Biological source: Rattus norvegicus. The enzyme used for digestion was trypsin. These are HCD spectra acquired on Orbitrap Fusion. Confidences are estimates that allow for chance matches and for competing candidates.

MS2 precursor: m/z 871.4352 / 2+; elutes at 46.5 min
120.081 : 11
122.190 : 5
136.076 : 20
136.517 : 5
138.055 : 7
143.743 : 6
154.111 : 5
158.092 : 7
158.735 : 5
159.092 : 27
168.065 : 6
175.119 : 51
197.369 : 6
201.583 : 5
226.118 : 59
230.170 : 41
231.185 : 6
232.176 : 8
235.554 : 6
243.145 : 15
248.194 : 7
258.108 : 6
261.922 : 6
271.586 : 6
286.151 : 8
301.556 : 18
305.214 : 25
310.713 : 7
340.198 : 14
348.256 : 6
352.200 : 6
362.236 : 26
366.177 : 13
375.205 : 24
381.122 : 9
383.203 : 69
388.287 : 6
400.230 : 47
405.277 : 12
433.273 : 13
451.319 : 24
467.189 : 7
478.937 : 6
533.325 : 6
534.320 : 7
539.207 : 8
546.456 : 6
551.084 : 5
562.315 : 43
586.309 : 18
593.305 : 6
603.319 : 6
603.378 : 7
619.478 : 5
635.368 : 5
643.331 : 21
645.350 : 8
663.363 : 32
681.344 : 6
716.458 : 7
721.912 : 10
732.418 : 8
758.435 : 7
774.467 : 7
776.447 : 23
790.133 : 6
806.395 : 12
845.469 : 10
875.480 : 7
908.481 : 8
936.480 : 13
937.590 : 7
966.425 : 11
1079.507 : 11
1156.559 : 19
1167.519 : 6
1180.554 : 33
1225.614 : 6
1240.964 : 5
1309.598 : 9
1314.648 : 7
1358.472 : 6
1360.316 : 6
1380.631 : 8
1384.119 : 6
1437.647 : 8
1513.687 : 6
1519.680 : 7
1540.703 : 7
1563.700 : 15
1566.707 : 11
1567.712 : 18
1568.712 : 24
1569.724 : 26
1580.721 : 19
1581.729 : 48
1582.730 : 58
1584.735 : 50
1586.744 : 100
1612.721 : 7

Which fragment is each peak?
ion	m/z
immonium Y	136.076
y1-NH3	158.092
immonium W	159.092
y1	175.119
y2-NH3	286.151
tag ion	305.214
b1	362.236
internal-C[+57.0215]YG	381.122
y3-NH3	383.203
y3	400.230
a2	405.277
b2	433.273
a3	534.320
b3	562.315
y4	586.309
a4	635.368
y5	643.331
b4-H2O	645.350
b4	663.363
b5-H2O	758.435
b5	776.447
y6	806.395
a6	908.481
b6	936.480
y7	966.425
y8	1079.507
b8	1156.559
y9	1180.554
y10	1309.598
y11	1380.631

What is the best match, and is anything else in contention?
1. [+304.2071]-GAETLC[+57.0215]YGWPQR | confident, 99%

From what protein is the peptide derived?
Pleckstrin and Sec7 domain containing (Psd, A0A8I6GKK2), residues 187 to 198.